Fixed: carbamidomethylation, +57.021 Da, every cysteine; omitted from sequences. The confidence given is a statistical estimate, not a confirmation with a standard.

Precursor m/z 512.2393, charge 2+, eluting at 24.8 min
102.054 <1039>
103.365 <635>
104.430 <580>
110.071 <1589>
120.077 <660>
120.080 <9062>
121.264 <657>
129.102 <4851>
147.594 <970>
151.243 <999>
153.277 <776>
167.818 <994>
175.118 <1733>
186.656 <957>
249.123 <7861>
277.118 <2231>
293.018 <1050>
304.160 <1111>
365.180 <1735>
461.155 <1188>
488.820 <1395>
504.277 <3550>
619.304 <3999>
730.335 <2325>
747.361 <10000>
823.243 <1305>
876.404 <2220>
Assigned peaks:
175.118: y1+ +R
304.160: y2+ +E
504.277: y4+ +SI
619.304: y5+ +D
747.361: y6+ +Q
876.404: y7+ +E
277.118: b2+ +FE
730.335: y6-NH3+
365.180: y6-H2O++
249.123: a2+
102.054: immonium E
120.080: immonium F
Rank 1: FEQDSIER, probability 99%
Theoretical neutral mass: 1022.4669 Da
Mass error: -2.8 ppm
Matched intensity: 72%
Bond coverage: 6 of 7
From protein: Tyrosine recombinase XerC (xerC, A5FIL1)
Residues: 41-48
Protein's organism: Flavobacterium johnsoniae
Observed mass: 1022.464 Da
Order not fixed by the main ion series: S5-I6

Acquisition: Species: Flavobacterium johnsoniae UW101. The protein sample was treated with trypsin for digestion. The data come from Orbitrap Fusion Lumos.